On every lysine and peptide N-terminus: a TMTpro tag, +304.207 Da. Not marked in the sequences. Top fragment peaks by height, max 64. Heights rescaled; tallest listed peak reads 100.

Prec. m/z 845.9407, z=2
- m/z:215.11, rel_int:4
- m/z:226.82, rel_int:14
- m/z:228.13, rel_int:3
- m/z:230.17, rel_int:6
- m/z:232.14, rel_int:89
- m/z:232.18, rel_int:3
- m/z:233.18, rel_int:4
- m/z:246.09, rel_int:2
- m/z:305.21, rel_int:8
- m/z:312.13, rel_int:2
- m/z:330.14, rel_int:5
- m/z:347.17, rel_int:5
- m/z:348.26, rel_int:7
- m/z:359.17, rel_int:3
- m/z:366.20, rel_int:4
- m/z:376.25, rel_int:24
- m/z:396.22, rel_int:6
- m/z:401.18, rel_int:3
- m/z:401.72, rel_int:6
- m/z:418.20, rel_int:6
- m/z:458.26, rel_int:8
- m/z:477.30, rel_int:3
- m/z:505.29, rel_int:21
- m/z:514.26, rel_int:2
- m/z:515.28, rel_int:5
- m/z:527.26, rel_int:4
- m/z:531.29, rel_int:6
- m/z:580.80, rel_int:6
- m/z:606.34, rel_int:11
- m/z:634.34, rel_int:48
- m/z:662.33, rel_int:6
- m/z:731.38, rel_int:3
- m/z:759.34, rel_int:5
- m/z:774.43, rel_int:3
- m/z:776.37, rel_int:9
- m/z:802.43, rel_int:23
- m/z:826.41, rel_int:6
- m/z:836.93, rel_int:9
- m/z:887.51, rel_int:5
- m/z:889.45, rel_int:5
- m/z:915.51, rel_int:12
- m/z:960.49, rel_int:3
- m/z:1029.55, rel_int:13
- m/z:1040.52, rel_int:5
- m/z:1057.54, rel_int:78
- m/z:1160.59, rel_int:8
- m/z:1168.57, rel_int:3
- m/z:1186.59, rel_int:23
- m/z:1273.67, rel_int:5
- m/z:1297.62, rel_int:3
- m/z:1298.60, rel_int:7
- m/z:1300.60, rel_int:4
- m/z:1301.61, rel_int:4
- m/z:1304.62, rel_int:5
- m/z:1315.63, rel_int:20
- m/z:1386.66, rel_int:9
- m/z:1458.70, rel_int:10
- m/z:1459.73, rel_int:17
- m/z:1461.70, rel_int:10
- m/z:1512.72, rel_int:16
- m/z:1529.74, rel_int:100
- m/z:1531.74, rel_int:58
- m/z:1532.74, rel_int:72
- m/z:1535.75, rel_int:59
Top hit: AEEPALNMLADGR 99%
Chemical formula: C65[13C]7H120N18[15N]2O24S; Precursor mass error: -0.7 ppm; Matched intensity: 56%; Bond coverage: 11 of 12; Measured neutral mass: 1689.867 Da; Residues the ladder does not order: G12-R13
Labelled peaks:
ion	m/z
y2-NH3	215.11
internal LN	228.13
y2	232.14
internal NM	246.09
intact tag	305.21
y3-NH3	330.14
y3	347.17
a1	348.26
internal LNM	359.17
b1	376.25
internal PALN	396.22
y4-NH3	401.18
y4	418.20
a2	477.30
b2	505.29
y5-NH3	514.26
internal PALNM	527.26
y5	531.29
a3	606.34
b3	634.34
y6	662.33
b4	731.38
y7-NH3	759.34
a5	774.43
y7	776.37
b5	802.43
prec-H2O++	836.93
a6	887.51
y8	889.45
b6	915.51
y9	960.49
b7	1029.55
y10-NH3	1040.52
y10	1057.54
b8	1160.59
y11-H2O	1168.57
y11	1186.59
b9	1273.67
y12-H2O	1297.62
y12-NH3	1298.60
y12	1315.63
b11	1459.73

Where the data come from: Proteolysis was carried out with trypsin. The mass spectrometer was Orbitrap Fusion Lumos.